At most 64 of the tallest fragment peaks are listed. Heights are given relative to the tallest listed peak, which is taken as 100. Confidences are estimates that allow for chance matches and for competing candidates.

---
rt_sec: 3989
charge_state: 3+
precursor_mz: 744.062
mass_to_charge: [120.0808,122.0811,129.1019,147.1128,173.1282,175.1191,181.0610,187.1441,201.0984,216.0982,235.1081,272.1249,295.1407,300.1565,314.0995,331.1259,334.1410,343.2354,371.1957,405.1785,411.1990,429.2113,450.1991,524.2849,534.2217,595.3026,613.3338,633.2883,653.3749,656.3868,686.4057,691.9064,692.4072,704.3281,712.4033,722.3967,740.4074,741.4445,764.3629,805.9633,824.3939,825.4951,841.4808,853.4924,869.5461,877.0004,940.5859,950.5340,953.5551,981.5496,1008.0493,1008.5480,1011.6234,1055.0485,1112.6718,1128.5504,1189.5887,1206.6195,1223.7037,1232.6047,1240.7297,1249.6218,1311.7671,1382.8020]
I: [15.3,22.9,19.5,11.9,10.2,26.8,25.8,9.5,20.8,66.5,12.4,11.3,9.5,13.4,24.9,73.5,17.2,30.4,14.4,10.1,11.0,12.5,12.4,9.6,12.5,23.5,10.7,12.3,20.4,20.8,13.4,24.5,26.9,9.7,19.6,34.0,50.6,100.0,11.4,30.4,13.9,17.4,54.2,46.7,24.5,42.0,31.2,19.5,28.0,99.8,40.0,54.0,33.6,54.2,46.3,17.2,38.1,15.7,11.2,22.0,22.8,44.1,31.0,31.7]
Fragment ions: 147.1128 y1, 343.2354 y3, 869.5461 y8, 940.5859 y9, 1011.6234 y10, 1112.6718 y11, 1240.7297 y12, 1311.7671 y13, 656.3868 y13²⁺, 1382.8020 y14, 691.9064 y14²⁺, 805.9633 y16²⁺, 841.4808 y17²⁺, 877.0004 y18²⁺, 950.5340 y19²⁺, 1008.0493 y20²⁺, 216.0982 b2, 331.1259 b3, 129.1019 y1-H2O, 1223.7037 y12-NH3, 314.0995 b3-NH3, 272.1249 internal-AAE, 300.1565 internal-AEV, 334.1410 internal-DFA, 371.1957 internal-AAEV, 405.1785 internal-DFAA, 120.0808 imm(F), 692.4072 y14²⁺ isotope, 1008.5480 y20²⁺ isotope
Top candidate: SQDFAAEVAAQTAAKPVTTPVK (0.99)
Modified residues: none
Theoretical neutral mass: 2229.1641 Da
Explained intensity: 49%
Cleavages seen: 14 of 21
Species: Pisum sativum
Measured neutral mass: 2229.164 Da

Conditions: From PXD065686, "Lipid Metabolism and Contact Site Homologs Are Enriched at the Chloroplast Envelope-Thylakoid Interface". Sample organism: Lathyrus oleraceus. Sample details: material: chloroplast membrane fraction; extract: sucrose gradient membrane fraction, in-gel tryptic digest. The digestion used trypsin. Which instrument? Orbitrap Eclipse.